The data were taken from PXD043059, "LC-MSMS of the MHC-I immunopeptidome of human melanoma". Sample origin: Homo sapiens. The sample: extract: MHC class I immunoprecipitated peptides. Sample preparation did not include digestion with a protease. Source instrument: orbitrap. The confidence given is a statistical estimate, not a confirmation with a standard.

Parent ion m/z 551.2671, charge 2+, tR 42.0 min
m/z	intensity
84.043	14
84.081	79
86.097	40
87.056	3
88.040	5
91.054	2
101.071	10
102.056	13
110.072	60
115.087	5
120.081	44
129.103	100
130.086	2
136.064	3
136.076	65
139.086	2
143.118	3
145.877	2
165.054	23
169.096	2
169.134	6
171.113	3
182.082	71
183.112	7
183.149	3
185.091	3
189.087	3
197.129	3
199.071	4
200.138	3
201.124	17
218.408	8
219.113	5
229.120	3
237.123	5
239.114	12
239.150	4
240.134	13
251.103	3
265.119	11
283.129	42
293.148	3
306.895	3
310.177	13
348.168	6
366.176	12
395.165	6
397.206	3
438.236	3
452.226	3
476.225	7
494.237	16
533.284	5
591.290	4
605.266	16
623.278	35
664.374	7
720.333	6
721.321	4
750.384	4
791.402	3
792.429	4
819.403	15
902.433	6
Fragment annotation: [(101.071, "Imm-Q"), (102.056, "a1"), (110.072, "Imm-H"), (136.076, "Imm-Y"), (169.134, "internal-PV-CO"), (182.082, "y1"), (197.129, "internal-PV"), (201.124, "a2"), (229.120, "b2"), (265.119, "y2-H2O"), (283.129, "y2"), (348.168, "b3-H2O"), (366.176, "b3"), (395.165, "internal-HQE"), (476.225, "b4-H2O"), (494.237, "b4"), (605.266, "b5-H2O"), (623.278, "b5"), (720.333, "b6"), (791.402, "a7"), (819.403, "b7"), (902.433, "b8-H2O")]
Call: EVHQEPVTY 0.99
Mods: none; Calculated monoisotopic mass: 1100.5138 Da; Mass error: +5.3 ppm; Matched intensity: 48%; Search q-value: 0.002; From protein: VWFA and cache domain-containing protein 1 (CACHD1, Q5VU97); Position in protein: 997-1005; Measured neutral mass: 1100.520 Da